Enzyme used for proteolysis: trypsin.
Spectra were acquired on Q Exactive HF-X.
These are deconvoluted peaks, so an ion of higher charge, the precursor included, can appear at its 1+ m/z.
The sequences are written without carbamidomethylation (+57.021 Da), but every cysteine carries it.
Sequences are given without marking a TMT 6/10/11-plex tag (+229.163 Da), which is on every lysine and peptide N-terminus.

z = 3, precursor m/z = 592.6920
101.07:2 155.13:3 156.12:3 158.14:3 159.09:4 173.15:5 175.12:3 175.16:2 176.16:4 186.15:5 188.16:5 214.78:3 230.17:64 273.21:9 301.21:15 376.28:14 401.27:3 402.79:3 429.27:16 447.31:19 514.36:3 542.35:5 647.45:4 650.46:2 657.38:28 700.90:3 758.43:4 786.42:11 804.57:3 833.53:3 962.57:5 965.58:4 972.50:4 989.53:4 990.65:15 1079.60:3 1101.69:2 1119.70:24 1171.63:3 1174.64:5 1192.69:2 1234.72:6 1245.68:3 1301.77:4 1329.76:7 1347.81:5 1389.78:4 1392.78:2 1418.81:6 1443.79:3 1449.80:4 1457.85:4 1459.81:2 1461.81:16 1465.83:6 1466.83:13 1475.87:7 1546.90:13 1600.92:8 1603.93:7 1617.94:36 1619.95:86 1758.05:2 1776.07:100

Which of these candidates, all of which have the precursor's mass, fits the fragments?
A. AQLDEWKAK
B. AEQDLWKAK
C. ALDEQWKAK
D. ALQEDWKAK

A = AQLDEWKAK. Compare the matched b and y ions: 17 for A, 11 for B, 11 for C and 13 for D.

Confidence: very high
Ions assigned: 101.07: Q immonium | 159.09: W immonium | 230.17: whole tag | 273.21: a_1 | 301.21: b_1 | 376.28: y_1 | 401.27: a_2 | 402.79: y_3(2+) | 429.27: b_2 | 447.31: y_2 | 514.36: a_3 | 542.35: b_3 | 657.38: b_4 | 700.90: b_8(2+) | 758.43: a_5 | 786.42: b_5 | 804.57: y_3 | 972.50: b_6 | 990.65: y_4 | 1101.69: y_5-H2O | 1119.70: y_5 | 1234.72: y_6 | 1301.77: a_7 | 1329.76: b_7 | 1347.81: y_7 | 1457.85: y_8-H2O | 1475.87: y_8 | 1776.07: precursor